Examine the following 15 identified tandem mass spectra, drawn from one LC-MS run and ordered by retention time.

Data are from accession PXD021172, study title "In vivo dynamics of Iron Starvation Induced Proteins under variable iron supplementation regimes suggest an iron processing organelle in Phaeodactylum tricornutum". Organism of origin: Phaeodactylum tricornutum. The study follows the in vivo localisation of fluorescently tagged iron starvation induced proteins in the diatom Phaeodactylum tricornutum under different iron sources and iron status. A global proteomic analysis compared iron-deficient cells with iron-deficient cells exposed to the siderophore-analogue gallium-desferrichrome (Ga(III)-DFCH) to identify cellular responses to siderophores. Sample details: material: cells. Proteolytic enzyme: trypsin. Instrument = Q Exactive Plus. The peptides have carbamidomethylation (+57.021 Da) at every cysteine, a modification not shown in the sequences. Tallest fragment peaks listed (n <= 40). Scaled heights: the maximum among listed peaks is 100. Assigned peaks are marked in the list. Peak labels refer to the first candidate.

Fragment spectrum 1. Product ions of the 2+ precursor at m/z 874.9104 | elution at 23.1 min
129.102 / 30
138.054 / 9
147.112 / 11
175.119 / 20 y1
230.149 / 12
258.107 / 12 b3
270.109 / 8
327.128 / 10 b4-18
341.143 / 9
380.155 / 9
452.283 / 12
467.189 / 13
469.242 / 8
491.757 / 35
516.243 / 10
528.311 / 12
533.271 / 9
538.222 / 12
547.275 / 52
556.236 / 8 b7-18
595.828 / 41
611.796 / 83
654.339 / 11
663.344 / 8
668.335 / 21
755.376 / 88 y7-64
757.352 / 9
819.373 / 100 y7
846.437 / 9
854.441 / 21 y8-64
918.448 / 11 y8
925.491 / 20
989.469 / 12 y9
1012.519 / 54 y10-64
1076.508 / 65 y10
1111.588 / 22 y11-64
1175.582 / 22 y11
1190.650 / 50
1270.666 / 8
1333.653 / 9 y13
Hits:
  EAGSASAVSAVPQSM[Oxidation]ANR 90%
Modified residues: oxidation on M15
Bond coverage: 8 of 17
Protein's organism: Phaeodactylum tricornutum

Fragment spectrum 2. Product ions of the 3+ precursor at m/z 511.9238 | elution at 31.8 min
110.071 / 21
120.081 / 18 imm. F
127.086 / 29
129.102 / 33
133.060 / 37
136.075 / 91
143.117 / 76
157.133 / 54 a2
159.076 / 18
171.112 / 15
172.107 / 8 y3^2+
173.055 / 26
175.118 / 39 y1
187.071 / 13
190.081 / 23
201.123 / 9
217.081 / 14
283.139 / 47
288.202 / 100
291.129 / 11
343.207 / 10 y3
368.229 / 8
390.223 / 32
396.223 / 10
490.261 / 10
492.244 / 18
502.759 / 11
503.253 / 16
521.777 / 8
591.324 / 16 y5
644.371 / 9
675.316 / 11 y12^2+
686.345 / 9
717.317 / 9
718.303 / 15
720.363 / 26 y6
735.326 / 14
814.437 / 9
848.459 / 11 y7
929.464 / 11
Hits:
  AIDAEDAKEFTPAR 90%
Modified residues: none
Bond coverage: 6 of 13
Protein's organism: Phaeodactylum tricornutum

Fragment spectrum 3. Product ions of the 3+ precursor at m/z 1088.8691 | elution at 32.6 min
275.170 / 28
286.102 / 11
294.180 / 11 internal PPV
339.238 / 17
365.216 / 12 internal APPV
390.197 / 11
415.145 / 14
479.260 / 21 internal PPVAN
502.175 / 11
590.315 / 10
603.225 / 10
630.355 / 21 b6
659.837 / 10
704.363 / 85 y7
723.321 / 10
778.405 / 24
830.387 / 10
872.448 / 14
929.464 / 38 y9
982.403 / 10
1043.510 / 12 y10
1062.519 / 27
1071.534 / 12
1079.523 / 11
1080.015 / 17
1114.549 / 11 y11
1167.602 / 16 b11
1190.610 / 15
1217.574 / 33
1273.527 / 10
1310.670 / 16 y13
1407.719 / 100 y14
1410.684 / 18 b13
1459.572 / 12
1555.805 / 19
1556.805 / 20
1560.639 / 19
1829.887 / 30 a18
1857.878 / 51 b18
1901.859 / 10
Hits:
  LTTGTRPPVEDQDTSTSAPPVANPQATADKQA 90%
Modified residues: none
Bond coverage: 9 of 31
Protein's organism: Phaeodactylum tricornutum

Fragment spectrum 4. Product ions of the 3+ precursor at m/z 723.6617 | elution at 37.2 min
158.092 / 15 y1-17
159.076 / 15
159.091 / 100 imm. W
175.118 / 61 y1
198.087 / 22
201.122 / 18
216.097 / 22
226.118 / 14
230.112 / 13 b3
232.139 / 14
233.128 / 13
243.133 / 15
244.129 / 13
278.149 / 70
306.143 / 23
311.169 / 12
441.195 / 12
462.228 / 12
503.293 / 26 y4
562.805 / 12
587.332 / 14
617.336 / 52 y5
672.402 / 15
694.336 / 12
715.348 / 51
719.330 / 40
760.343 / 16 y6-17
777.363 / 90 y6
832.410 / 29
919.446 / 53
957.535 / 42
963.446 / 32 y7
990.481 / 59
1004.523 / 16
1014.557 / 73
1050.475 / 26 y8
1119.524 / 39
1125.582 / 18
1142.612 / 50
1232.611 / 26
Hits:
  AGTWEEKDTTSWCNSQLR 90%
Modified residues: only the fixed ones
Bond coverage: 7 of 17
Protein's organism: Phaeodactylum tricornutum

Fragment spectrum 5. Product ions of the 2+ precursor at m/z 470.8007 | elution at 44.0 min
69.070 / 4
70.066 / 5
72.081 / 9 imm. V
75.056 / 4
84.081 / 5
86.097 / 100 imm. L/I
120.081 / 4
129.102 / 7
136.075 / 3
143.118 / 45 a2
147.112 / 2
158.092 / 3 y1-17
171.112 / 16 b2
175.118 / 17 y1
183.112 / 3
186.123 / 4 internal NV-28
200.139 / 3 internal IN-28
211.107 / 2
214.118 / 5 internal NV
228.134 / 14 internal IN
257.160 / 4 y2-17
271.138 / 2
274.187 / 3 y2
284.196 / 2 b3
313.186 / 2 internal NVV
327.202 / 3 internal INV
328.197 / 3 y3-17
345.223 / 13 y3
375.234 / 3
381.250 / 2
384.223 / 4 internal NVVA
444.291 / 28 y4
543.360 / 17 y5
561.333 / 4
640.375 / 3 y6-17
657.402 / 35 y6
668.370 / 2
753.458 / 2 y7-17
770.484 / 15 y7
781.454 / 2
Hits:
  GIINVVAVR 99%
Modified residues: none
Bond coverage: 7 of 8
Protein's organism: Phaeodactylum tricornutum

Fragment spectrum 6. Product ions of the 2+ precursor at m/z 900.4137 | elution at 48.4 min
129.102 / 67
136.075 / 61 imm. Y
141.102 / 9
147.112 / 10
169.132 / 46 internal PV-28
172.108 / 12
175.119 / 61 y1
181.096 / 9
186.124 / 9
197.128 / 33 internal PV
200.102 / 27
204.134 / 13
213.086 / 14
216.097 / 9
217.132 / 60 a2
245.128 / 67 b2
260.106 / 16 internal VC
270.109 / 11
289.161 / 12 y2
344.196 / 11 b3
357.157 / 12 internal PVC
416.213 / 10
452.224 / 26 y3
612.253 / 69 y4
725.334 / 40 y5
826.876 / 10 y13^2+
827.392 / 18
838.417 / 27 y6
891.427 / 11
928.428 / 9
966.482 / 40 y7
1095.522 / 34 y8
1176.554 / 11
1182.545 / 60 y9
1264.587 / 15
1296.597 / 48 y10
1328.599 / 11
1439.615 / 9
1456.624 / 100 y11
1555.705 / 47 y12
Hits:
  FPVCNSEQLICYNR 99%
Modified residues: only the fixed ones
Bond coverage: 13 of 13
Protein's organism: Phaeodactylum tricornutum

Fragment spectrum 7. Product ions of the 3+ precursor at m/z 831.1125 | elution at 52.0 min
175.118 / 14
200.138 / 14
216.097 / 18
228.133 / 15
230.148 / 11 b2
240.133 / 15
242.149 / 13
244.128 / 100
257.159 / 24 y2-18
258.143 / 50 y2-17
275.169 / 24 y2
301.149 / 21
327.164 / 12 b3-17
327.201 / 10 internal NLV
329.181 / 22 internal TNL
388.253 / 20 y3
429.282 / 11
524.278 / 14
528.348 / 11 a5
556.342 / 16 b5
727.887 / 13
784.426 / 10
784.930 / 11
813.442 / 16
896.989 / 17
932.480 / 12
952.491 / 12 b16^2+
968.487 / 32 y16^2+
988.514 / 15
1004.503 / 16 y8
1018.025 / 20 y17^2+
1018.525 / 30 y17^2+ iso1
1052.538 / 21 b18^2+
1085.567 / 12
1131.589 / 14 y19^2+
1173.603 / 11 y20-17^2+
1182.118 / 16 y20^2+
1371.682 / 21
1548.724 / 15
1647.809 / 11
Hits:
  KTNLVFTTTRPLDWTEAEIQK 90%
Modified residues: none
Bond coverage: 8 of 20
Protein's organism: Phaeodactylum tricornutum

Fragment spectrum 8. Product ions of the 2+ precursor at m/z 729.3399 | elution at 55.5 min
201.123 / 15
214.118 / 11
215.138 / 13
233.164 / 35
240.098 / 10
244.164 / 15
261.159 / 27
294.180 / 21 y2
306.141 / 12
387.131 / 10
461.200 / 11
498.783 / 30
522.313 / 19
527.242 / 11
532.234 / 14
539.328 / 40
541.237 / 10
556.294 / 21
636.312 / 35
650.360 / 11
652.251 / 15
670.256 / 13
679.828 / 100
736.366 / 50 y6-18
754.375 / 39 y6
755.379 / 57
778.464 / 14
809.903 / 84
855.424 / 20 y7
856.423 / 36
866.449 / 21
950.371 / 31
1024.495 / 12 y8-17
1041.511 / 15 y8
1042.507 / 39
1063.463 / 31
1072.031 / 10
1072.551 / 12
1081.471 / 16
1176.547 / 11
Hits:
  SGSGQWTPTFDFK 90%
Modified residues: none
Bond coverage: 4 of 12
Protein's organism: Phaeodactylum tricornutum

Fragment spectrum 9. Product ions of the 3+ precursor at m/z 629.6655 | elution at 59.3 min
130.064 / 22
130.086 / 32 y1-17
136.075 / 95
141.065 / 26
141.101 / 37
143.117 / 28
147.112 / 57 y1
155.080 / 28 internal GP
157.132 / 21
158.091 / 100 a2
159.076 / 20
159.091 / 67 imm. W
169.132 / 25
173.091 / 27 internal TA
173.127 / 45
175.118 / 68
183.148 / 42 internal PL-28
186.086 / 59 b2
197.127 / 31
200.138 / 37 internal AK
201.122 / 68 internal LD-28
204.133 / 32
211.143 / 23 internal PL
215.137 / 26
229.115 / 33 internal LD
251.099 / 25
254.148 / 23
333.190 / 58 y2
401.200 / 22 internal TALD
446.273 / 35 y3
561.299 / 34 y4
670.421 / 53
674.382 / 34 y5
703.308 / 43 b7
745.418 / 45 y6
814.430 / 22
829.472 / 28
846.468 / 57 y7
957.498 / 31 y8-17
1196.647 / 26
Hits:
  NAAKTCGPLQTALDLWK 99%
Modified residues: only the fixed ones
Bond coverage: 9 of 16
Protein's organism: Phaeodactylum tricornutum

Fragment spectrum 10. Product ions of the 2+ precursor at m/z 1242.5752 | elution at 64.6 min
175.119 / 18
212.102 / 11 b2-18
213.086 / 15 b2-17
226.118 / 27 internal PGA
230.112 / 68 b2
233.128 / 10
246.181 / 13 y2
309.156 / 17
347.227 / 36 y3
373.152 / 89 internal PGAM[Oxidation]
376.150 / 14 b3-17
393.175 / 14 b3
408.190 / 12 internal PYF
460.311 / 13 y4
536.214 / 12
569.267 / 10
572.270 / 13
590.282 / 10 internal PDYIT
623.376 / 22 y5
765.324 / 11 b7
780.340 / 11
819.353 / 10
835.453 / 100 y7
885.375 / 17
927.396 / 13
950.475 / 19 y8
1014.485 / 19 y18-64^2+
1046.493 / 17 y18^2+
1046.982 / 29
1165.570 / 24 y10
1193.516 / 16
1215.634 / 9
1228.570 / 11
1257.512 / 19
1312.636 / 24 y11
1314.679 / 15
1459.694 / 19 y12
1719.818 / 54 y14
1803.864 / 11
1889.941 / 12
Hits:
  TQYPGAM[Oxidation]PYFFSQDPDYITVK 99%
Modified residues: oxidation on M7
Bond coverage: 12 of 20
Protein's organism: Phaeodactylum tricornutum

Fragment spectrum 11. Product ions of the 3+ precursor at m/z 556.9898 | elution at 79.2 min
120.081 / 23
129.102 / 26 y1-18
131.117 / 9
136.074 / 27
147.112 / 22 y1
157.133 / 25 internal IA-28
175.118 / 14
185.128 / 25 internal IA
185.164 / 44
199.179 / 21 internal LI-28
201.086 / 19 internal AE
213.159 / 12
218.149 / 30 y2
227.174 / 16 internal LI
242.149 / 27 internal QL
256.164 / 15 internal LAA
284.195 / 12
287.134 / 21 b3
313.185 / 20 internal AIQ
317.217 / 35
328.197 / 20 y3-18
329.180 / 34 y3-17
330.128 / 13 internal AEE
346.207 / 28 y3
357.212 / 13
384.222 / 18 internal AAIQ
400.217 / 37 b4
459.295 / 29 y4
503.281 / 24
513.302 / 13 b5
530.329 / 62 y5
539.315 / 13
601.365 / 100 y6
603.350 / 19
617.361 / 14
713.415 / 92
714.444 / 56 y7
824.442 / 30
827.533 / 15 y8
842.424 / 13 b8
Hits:
  ASQLIAEELLAAIQAK 99%
Modified residues: none
Bond coverage: 11 of 15
Protein's organism: Phaeodactylum tricornutum

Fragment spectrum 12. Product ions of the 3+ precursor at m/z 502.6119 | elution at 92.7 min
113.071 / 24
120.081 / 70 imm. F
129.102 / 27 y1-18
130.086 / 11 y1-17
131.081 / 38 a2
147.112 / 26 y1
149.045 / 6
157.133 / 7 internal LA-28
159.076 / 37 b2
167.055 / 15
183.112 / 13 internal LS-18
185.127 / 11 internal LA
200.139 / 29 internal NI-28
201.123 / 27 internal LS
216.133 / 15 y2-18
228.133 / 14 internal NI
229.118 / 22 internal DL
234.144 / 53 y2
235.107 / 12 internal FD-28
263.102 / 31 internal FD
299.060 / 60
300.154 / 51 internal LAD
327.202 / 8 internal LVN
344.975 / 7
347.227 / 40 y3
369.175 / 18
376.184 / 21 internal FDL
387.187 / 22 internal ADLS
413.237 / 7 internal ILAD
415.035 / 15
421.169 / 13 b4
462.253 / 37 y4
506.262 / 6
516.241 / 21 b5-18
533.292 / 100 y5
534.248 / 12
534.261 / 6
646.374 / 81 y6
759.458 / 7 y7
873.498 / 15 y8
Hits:
  GTFDLVNILADLSK 99%
Modified residues: none
Bond coverage: 10 of 13
Protein's organism: Phaeodactylum tricornutum

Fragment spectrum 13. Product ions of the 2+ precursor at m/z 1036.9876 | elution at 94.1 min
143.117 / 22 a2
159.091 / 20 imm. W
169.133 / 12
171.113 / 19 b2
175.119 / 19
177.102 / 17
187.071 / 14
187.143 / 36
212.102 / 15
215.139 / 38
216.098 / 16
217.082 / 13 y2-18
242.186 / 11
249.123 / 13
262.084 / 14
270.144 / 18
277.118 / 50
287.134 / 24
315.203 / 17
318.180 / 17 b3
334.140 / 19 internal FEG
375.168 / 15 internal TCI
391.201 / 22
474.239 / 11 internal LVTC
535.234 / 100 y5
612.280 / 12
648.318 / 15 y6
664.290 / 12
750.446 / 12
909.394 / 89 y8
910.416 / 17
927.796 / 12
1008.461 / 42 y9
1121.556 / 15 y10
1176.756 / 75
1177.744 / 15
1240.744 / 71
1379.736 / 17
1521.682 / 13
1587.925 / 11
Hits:
  GLFEGFDWLVTCIKGDES 90%
Modified residues: only the fixed ones
Bond coverage: 7 of 17
Protein's organism: Phaeodactylum tricornutum

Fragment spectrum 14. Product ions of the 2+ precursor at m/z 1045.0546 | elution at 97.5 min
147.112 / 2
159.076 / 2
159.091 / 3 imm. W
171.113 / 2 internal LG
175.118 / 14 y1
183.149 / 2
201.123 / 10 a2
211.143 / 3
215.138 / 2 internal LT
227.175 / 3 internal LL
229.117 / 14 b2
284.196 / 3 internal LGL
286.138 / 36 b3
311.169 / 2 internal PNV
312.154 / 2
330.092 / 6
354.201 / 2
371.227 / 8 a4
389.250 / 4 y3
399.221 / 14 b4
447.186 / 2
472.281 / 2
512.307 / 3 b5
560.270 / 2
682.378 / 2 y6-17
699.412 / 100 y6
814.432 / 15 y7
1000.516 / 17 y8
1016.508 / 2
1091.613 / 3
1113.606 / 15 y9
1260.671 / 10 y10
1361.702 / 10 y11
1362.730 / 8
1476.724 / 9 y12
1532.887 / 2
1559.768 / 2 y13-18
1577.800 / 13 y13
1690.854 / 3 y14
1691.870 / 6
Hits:
  DLGLLTDTFLWDPNVTLR 99%
Modified residues: none
Bond coverage: 13 of 17
Protein's organism: Phaeodactylum tricornutum

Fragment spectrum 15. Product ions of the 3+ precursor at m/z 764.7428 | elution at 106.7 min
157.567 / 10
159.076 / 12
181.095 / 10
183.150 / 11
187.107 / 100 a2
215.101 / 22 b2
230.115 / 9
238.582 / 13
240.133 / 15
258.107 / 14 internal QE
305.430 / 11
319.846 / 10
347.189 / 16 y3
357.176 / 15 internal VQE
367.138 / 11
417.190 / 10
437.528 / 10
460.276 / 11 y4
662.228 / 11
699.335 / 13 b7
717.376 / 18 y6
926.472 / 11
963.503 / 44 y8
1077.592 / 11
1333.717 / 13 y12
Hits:
  DVADANIFIGSLIFVQELAEK 90%
Modified residues: none
Bond coverage: 7 of 20
Protein's organism: Phaeodactylum tricornutum